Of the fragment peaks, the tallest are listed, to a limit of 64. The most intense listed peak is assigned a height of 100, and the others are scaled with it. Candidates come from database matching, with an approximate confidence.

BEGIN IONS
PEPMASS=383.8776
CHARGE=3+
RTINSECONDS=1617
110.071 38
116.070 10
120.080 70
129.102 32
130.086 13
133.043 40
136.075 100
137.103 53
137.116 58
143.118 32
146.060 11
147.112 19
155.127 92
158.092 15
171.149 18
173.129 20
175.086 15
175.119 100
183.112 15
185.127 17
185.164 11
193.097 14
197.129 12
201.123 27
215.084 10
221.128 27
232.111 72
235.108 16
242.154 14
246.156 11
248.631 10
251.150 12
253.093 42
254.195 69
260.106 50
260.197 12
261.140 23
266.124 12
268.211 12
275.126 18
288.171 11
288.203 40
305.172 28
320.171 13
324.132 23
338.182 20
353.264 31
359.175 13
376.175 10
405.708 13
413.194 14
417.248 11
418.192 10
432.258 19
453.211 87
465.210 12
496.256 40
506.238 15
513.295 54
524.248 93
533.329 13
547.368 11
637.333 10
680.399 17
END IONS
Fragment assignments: 155.127 y1 +K[Label:13C(6)15N(2)]; 254.195 y2 +V; 353.264 y3 +V; 513.295 y4 +C[Carbamidomethyl]; 201.123 b2 +SL; 338.182 b3 +H; 453.211 b4 +D; 524.248 b5 +A; 637.333 b6 +L; 137.116 y1-H2O; 680.399 y6-NH3; 183.112 b2-H2O; 320.171 b3-H2O; 506.238 b5-H2O; 173.129 a2; 324.132 int. HDA; 359.175 int. C[Carbamidomethyl]VV; 110.071 H immonium; 133.043 C(cam) immonium
Candidate peptides:
1) SLHDALC[Carbamidomethyl]VVK[Label:13C(6)15N(2)] | almost certain
Modified residues: carbamidomethylation on C7 and a heavy SILAC label on K10; Intensity explained: 40%; Backbone bonds with an ion: 8 of 9; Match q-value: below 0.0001; Taxon: Homo sapiens; Residues the ladder does not order: S1-L2

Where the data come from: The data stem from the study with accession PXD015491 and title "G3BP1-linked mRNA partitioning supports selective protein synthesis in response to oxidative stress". The material is from Homo sapiens. Recorded for this sample: strain: PC-3; material: cells; extract: streptavidin pull-down of APEX-biotinylated proteins; silac mix: light empty-vector APEX control and heavy APEX-G3BP1. Digested with trypsin. Instrument: Orbitrap Fusion Lumos (fragmentation by HCD).